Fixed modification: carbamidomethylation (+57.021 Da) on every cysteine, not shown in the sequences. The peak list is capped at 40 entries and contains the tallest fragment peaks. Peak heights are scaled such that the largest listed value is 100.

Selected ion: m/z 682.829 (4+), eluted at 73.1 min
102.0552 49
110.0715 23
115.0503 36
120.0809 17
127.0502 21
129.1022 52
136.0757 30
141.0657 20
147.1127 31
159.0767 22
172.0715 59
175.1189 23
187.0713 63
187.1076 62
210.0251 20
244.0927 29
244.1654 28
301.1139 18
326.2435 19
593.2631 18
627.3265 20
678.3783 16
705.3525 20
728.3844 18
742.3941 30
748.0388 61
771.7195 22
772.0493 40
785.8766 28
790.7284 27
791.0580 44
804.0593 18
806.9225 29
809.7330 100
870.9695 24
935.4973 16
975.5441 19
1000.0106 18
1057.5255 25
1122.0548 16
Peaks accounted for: 175.1189 y1 +R, 975.5441 y8, 678.3783 y11²⁺ +SHR, 742.3941 y12²⁺ +Q, 806.9225 y13²⁺ +E, 870.9695 y14²⁺ +K, 935.4973 y15²⁺ +E, 1000.0106 y16²⁺ +E, 1057.5255 y17²⁺ +D, 705.3525 y17³⁺, 748.0388 y19³⁺ +GA, 771.7195 y20³⁺ +A, 790.7284 y21³⁺ +G, 809.7330 y22³⁺ +G, 115.0503 b2 +GG, 172.0715 b3 +G, 301.1139 b4 +E, 159.0767 GE-CO internal, 187.0713 GE internal, 244.0927 GGE internal, 102.0552 imm E, 110.0715 imm H, 120.0809 imm F, 772.0493 y20³⁺+i, 791.0580 y21³⁺+i
Interpretation: GGGEGGAGADEEKEQSHRPFLMLQAR with an M+1 precursor
Confidence: probable
Other candidates: none
Matched intensity: 68% | Backbone bonds with an ion: 15 of 25 | Taxon: Homo sapiens | Stretches of unproven order: G8-A9, S16-R18, P19-A25

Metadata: The sample derives from Homo sapiens. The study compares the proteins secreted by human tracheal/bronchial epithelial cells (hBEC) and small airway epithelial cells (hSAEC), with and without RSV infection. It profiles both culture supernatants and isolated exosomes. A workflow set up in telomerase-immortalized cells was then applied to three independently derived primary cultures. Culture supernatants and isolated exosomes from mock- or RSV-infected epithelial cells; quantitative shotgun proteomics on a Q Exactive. Protease: trypsin. Which fragmentation method? HCD.